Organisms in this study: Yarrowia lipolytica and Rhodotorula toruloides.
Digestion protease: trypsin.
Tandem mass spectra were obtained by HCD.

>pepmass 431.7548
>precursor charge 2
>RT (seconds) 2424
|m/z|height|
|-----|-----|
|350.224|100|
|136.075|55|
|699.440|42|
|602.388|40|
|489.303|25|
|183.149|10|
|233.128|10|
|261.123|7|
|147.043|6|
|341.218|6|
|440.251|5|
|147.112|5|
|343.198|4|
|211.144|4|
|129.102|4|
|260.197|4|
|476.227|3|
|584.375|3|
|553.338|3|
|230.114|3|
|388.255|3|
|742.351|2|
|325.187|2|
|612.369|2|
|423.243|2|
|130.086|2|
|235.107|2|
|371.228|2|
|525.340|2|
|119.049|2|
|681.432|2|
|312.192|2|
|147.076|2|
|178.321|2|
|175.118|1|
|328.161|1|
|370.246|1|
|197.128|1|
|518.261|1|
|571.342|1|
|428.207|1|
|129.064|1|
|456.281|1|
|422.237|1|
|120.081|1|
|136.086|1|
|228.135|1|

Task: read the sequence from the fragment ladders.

A neutral mass of 861.495 Da follows from the precursor at m/z 431.7548 with charge 2+.

y series | from C-terminus | start H2O + H+ (19.018):
y1 147.112: +128.094 = K
y2 260.197: +113.085 = L/I
y3 388.255: +128.058 = Q
y4 489.303: +101.048 = T
y5 602.388: +113.085 = L/I
y6 699.440: +97.052 = P
From the end of the y ladder to the whole peptide (MH+): 163.06 = Y

The match is YPLTQLK (calculated mass 861.496 Da). Note that the steps do not separate L from I.

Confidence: 99%
Annotated peaks:
y1 147.112
y2 260.197
y3 388.255
y4 489.303
y5 602.388
y6 699.440
y6 2+ 350.224
b2 261.123
y1-H2O 129.102
y1-NH3 130.086
y3-H2O 370.246
y3-NH3 371.228
y5-H2O 584.375
y6-H2O 681.432
y6-H2O 2+ 341.218
a2 233.128
precursor-NH3 2+ 423.243
int PL-CO 183.149
int PL 211.144
int TQ 230.114
int PLT 312.192
int LTQ-H2O 325.187
int LTQ 343.198
int PLTQ 440.251
int LTQL 456.281
int PLTQL 553.338
imm Y 136.075